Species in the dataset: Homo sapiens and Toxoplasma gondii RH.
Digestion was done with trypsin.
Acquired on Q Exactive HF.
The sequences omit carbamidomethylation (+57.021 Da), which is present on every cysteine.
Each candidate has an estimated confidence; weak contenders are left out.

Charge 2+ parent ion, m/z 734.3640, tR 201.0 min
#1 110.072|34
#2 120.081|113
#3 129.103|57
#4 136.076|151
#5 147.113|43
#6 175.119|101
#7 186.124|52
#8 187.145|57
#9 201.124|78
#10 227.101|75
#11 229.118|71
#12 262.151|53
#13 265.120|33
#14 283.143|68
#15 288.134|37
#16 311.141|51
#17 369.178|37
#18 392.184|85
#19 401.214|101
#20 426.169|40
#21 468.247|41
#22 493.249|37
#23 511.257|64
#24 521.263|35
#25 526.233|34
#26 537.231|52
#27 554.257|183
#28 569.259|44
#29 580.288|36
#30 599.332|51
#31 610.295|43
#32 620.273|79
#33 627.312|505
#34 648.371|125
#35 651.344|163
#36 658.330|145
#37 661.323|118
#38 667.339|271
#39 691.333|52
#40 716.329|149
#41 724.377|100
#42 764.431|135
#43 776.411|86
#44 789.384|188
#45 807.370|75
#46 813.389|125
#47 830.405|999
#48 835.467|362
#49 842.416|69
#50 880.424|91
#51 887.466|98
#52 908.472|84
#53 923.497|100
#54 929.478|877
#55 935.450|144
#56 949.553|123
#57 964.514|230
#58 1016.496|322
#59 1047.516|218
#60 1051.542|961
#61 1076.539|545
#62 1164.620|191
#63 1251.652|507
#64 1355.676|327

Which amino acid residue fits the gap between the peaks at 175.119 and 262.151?
Delta = 87.032; match: serine (S) (residue mass 87.032).

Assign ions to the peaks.
ion	m/z
y1	175.119
y2	262.151
y4	554.257
y5	667.339
y6	830.405
y7	929.478
y8	1076.539
b2	229.118
b3	392.184
y4-NH3	537.231
y6-NH3	813.389
a2	201.124
internal DYF	426.169
internal YIYE	569.259
immonium F	120.081
immonium Y	136.076

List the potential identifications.
LDYFVYIYESR
Estimated confidence: 0.99